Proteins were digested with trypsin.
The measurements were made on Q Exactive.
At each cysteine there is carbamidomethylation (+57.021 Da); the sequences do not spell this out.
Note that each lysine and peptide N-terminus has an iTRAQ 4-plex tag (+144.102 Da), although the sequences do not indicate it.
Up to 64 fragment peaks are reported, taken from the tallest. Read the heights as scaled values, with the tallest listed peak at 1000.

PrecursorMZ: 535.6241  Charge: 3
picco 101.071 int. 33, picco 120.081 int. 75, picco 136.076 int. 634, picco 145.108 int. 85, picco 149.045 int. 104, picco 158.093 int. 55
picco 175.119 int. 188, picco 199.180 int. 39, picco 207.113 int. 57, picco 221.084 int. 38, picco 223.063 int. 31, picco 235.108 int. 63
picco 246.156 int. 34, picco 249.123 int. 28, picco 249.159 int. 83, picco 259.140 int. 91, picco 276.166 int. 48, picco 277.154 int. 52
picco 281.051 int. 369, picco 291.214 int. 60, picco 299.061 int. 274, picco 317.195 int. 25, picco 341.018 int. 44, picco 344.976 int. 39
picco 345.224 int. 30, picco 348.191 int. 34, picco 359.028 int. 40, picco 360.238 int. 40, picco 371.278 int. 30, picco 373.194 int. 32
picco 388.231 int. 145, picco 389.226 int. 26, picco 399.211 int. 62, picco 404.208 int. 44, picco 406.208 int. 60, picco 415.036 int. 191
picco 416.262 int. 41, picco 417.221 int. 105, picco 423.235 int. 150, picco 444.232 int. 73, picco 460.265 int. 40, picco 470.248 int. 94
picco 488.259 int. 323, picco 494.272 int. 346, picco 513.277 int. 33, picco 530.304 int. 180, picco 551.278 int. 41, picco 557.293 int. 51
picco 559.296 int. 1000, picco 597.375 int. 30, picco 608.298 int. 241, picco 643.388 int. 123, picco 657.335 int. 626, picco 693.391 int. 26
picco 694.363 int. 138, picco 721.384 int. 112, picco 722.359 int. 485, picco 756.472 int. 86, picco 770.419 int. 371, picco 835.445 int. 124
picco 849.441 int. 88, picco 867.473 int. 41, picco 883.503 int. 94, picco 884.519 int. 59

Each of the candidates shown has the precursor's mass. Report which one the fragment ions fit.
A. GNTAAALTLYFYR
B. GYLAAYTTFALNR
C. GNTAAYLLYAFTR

Choose C, GNTAAYLLYAFTR. Tally of matched b and y ions: 4 for A, 1 for B and 12 for C.

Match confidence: almost certain, 99%
Explained peaks: immonium F (120.081), immonium Y (136.076), tag ion (145.108), y1-NH3 (158.093), y1 (175.119), internal AY-CO (207.113), internal AY (235.108), internal FT (249.123), internal YL-CO (249.159), y2-NH3 (259.140), y2 (276.166), internal YL (277.154), internal AYL (348.191), a3 (389.226), b3-H2O (399.211), y3-NH3 (406.208), b3 (417.221), y3 (423.235), a4 (460.265), b4-H2O (470.248), b4 (488.259), y4 (494.272), b5 (559.296), y5 (657.335), a6 (694.363), b6 (722.359), y6 (770.419), b7 (835.445), y7 (883.503)